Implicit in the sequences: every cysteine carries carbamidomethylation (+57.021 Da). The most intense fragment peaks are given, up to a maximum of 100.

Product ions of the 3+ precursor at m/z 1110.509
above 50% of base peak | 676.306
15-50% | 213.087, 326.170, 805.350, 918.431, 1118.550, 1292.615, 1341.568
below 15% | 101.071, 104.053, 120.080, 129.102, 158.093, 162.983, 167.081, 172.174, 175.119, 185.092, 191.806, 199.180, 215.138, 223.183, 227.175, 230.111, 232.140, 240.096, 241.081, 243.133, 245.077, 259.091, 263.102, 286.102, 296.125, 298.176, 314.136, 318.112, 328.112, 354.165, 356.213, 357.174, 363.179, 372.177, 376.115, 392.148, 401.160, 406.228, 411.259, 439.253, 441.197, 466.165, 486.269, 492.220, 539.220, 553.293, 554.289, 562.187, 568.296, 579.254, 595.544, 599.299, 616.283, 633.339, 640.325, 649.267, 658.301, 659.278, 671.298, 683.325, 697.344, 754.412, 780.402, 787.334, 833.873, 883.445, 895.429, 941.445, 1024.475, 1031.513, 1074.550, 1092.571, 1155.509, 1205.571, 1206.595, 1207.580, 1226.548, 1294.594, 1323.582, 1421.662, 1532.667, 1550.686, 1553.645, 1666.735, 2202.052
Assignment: KTQQFFDEMADPDLLEESSSLLEPSEMGR
How sure: 99%
Molecular formula: C142H221N35O53S2; Share of listed intensity explained: 86%; Backbone bonds with an ion: 24 of 28; Stretches of unproven order: K1-Q4, P12-D13
Peak identities: {"y1": 175.119, "y2": 232.140, "y3": 363.179, "y4": 492.220, "y5": 579.254, "y6": 676.306, "y7": 805.350, "y8": 918.431, "y9": 1031.513, "y10": 1118.550, "y11": 1205.571, "y12": 1292.615, "y13": 1421.662, "y14": 1550.686, "b4": 486.269, "b5": 633.339, "b6": 780.402, "b7": 895.429, "b8": 1024.475, "b9": 1155.509, "b10": 1226.548, "b11": 1341.568, "b11 2+": 671.298, "b13": 1553.645, "b14": 1666.735, "b14 2+": 833.873, "y1-NH3": 158.093, "y6-H2O": 658.301, "y6-NH3": 659.278, "y7-H2O": 787.334, "y14-H2O": 1532.667, "b11-H2O": 1323.582, "internal-PS-H2O": 167.081, "internal-PS": 185.092, "internal-LL-CO": 199.180, "internal-DP": 213.087, "internal-LE-CO": 215.138, "internal-LL": 227.175, "internal-TQ": 230.111, "internal-EE-H2O": 241.081, "internal-LE": 243.133, "internal-DE": 245.077, "internal-EE": 259.091, "internal-FD": 263.102, "internal-EPS-H2O": 296.125, "internal-EPS": 314.136, "internal-MAD": 318.112, "internal-PDL": 326.170, "internal-DPD": 328.112, "internal-LEE-H2O": 354.165, "internal-LEE": 372.177, "internal-DEM": 376.115, "internal-PDLL": 439.253, "internal-DPDL": 441.197, "internal-PDLLE": 568.296, "Imm-Q": 101.071, "Imm-M": 104.053, "Imm-F": 120.080}

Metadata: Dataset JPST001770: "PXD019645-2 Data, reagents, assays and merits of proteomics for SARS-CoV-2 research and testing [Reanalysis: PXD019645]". The peptides result from digestion with trypsin. The mass spectrometer was Orbitrap Fusion Lumos.